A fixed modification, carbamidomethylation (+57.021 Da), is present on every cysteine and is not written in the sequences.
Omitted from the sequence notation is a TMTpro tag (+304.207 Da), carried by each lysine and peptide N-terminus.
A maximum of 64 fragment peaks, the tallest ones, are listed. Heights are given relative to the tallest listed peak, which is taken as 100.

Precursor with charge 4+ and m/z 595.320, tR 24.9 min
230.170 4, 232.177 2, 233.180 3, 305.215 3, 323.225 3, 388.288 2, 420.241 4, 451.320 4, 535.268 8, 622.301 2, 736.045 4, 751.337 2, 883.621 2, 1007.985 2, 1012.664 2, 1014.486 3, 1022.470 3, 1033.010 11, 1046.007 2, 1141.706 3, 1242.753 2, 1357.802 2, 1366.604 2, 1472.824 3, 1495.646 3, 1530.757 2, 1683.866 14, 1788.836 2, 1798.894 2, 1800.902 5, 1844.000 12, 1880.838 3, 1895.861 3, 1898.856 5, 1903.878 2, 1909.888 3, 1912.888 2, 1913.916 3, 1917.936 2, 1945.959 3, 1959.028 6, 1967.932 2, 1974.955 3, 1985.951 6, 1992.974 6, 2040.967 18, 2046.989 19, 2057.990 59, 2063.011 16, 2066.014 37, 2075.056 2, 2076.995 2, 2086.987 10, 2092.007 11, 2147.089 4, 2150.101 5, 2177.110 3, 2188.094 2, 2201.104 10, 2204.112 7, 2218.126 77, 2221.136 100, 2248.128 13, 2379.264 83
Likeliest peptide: DDSERDNTEEKK
Conf.: very likely, 90%
Chemical formula: C80[13C]21H167N21[15N]6O37 | Explained intensity: 9% | Cleavages seen: 10 of 11 | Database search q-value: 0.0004 | Protein match: WW domain-binding protein 11 (Wbp11, Q5PQQ2) | Protein positions: 292-303 | Organism: Rattus norvegicus | Precursor neutral mass: 2377.251 Da | Stretches of unproven order: R5-D6
Peaks accounted for:
230.170 4 = ?, 232.177 2 = ?, 233.180 3 = ?, 305.215 3 = whole tag, 323.225 3 = ?, 388.288 2 = ?, 420.241 4 = b1, 451.320 4 = y1, 535.268 8 = b2, 622.301 2 = b3, 736.045 4 = ?, 751.337 2 = b4, 883.621 2 = y2, 1007.985 2 = ?, 1012.664 2 = y3, 1014.486 3 = ?, 1022.470 3 = b6, 1033.010 11 = ?, 1046.007 2 = ?, 1141.706 3 = y4, 1242.753 2 = y5, 1357.802 2 = ?, 1366.604 2 = b9, 1472.824 3 = ?, 1495.646 3 = b10, 1530.757 2 = ?, 1683.866 14 = ?, 1788.836 2 = ?, 1798.894 2 = ?, 1800.902 5 = ?, 1844.000 12 = y10, 1880.838 3 = ?, 1895.861 3 = ?, 1898.856 5 = ?, 1903.878 2 = ?, 1909.888 3 = ?, 1912.888 2 = ?, 1913.916 3 = ?, 1917.936 2 = ?, 1945.959 3 = ?, 1959.028 6 = y11, 1967.932 2 = ?, 1974.955 3 = ?, 1985.951 6 = ?, 1992.974 6 = ?, 2040.967 18 = ?, 2046.989 19 = ?, 2057.990 59 = ?, 2063.011 16 = ?, 2066.014 37 = ?, 2075.056 2 = ?, 2076.995 2 = ?, 2086.987 10 = ?, 2092.007 11 = ?, 2147.089 4 = ?, 2150.101 5 = ?, 2177.110 3 = ?, 2188.094 2 = ?, 2201.104 10 = ?, 2204.112 7 = ?, 2218.126 77 = ?, 2221.136 100 = ?, 2248.128 13 = ?, 2379.264 83 = ?

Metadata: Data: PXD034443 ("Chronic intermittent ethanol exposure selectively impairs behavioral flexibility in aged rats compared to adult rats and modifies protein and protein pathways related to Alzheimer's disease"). Sample from Rattus norvegicus. The sample: material: hippocampus; time: aged (70 weeks old at start); tmt mix: ethanol gavage and water gavage rats; fraction: 14. Protease used: trypsin. Source instrument: Q Exactive HF.